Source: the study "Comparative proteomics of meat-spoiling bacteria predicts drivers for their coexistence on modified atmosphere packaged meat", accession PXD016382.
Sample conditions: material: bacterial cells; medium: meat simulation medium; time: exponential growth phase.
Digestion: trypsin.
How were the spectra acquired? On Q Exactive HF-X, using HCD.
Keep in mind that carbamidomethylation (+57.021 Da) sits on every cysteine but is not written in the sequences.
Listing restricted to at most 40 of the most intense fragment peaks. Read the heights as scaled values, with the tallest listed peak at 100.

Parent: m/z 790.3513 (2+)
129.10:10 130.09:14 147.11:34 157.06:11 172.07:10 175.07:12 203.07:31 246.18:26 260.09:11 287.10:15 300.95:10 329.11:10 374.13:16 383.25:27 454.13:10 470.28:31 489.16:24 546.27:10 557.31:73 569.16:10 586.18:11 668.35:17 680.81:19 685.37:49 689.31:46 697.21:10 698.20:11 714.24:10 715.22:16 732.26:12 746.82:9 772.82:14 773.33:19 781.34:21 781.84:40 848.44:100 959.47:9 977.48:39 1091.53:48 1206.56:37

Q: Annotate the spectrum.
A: 147.11 y1, 246.18 y2, 383.25 y3, 470.28 y4, 557.31 y5, 685.37 y6, 848.44 y7, 977.48 y8, 1091.53 y9, 546.27 y9²⁺, 1206.56 y10, 689.31 y12²⁺, 746.82 y13²⁺, 203.07 b2, 260.09 b3, 374.13 b4, 489.16 b5, 732.26 b7, 129.10 y1-H2O, 130.09 y1-NH3, 959.47 y8-H2O, 680.81 y12-NH3²⁺, 586.18 b6-NH3, 714.24 b7-H2O, 715.22 b7-NH3, 175.07 a2, 781.34 precursor-H2O²⁺, 781.84 precursor-NH3²⁺, 172.07 GN internal, 287.10 DGN internal

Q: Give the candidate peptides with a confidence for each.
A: SDGNDNEYQSSHVK
Confidence: fairly high, 90%

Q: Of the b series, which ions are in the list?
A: b2, b3, b4, b5 and b7.

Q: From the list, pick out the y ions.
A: y1, y2, y3, y4, y5, y6, y7, y8, y9, y10, y12 and y13.

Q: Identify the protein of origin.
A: YopX protein domain-containing protein (RAK27_17645, A0AAW9KEC1, Carnobacterium maltaromaticum), residues 122 to 135.

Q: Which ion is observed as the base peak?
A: The identity of the m/z 848.44 peak is y7: the last 7 residues (YQSSHVK), charge 1+.